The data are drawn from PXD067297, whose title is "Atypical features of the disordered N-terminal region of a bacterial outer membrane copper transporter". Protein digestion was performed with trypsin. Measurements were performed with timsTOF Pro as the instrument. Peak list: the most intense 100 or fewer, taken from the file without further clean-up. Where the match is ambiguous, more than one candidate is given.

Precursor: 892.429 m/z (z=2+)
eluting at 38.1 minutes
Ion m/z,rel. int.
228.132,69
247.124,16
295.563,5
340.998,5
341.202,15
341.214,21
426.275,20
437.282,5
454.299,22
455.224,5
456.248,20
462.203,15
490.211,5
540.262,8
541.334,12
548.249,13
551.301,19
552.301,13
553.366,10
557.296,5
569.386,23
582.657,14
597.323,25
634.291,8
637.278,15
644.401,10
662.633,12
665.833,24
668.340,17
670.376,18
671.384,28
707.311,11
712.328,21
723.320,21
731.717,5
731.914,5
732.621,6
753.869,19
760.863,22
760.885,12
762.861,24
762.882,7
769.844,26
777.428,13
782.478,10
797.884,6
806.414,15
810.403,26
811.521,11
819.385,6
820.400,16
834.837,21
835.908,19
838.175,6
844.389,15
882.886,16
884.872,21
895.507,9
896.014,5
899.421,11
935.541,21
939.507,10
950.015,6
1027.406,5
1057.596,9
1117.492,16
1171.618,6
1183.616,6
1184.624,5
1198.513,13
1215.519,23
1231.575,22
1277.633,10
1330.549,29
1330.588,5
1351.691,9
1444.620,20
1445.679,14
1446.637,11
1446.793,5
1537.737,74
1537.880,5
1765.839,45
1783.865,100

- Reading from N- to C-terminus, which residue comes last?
  Glutamate, written E.

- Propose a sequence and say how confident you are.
  INIIDTPGHADFGGEVE
Probability correct: 0.99
Lower-ranked matches: none in contention

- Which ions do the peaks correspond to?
  247.124 y2+ | 490.211 y5+ | 637.278 y6+ | 1215.519 y12+ | 1330.549 y13+ | 228.132 b2+ | 341.214 b3+ | 454.299 b4+ | 670.376 b6+ | 1351.691 b13+ | 1537.737 b15+ | 769.844 y15-H2O++ | 437.282 b4-NH3+ | 1277.633 b12-NH3+ | 760.863 b15-NH3++ | 810.403 b16-NH3++

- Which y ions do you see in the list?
  y2, y5, y6, y12 and y13.

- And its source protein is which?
  Large ribosomal subunit assembly factor BipA (bipA, A0A0H3C6J8), residues 72 to 88.

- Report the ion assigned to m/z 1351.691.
  You are looking at b13+ at m/z 1351.691, which corresponds to the first 13 residues (INIIDTPGHADFG), charge 1+.